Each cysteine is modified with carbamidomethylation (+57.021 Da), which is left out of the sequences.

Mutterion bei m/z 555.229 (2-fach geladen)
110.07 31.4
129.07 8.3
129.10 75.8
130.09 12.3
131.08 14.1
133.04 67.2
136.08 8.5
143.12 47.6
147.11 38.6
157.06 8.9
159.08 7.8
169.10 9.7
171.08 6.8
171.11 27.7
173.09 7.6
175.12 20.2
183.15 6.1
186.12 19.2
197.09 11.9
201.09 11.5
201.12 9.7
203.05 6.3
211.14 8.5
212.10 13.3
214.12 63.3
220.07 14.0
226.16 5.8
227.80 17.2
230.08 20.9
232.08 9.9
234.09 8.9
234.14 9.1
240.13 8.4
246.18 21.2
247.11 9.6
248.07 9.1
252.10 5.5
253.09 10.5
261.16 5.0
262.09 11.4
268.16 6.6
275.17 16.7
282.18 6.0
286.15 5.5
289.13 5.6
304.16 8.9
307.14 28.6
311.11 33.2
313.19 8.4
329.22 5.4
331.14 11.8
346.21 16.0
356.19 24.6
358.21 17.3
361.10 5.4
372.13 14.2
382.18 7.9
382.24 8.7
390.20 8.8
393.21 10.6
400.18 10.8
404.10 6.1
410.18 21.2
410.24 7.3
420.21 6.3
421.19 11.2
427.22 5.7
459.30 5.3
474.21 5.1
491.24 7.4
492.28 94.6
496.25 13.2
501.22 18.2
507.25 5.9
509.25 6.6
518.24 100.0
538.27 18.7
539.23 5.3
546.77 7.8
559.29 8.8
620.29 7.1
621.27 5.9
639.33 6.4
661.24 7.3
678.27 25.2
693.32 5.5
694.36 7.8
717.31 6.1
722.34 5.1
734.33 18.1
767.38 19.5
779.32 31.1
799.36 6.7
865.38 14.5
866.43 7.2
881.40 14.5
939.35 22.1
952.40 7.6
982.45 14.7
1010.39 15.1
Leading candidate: VACTCPNCK
Confidence: 99%
Modifications: only the fixed ones
Formula: C42H72N14O15S3
Intensity explained: 34%
Bond coverage: 8 of 8
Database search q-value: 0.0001
Organism: Mus musculus
Order not shown by the fragments: none
Fragment matches:
  518.24 y_4
  129.10 y_1-H2O
  133.04 imm. C(cam)
  143.12 a_2
  147.11 y_1
  779.32 y_6
  307.14 y_2
  171.11 b_2
  678.27 y_5
  939.35 y_7
  1010.39 y_8
  372.13 int. CPN
  130.09 y_1-NH3
  331.14 b_3
  421.19 y_3
  661.24 y_5-NH3

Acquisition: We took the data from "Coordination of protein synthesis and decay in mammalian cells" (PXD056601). The sample was sourced from Mus musculus. FASP digestion (TCEP reduction, iodoacetamide alkylation, trypsin/LysC), C18 StageTip desalting; nanoLC on 50 cm C18 column, 150 min gradient, Orbitrap Exploris 480, data-dependent HCD acquisition, label-free quantification. Digestion of the proteins employed trypsin. Instrument: Orbitrap Exploris 480, HCD.